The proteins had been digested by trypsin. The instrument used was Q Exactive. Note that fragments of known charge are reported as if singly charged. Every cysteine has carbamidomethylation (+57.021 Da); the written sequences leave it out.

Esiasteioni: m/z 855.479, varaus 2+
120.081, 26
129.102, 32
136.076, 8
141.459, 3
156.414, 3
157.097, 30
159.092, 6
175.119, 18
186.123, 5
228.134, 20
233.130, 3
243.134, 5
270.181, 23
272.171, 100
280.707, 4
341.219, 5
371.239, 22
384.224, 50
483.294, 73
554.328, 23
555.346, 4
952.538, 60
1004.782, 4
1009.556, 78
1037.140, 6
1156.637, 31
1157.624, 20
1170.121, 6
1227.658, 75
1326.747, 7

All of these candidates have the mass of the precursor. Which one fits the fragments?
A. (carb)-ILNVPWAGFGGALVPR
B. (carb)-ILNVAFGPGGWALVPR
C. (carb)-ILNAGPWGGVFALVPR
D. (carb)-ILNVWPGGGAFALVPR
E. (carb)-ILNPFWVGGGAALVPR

B
Matched b and y ions by option: 9 for A, 13 for B, 7 for C, 9 for D and 7 for E.

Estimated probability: 0.90
Peak labels:
ion	m/z
y2	272.171
y10	1009.556
y12	1227.658
b4	483.294
y9	952.538
b3	384.224
a1	129.102
y11	1156.637
b1	157.097
imm(F)	120.081
b2	270.181
b5	554.328
y3	371.239
int. LN	228.134
y1	175.119
y13	1326.747
imm(W)	159.092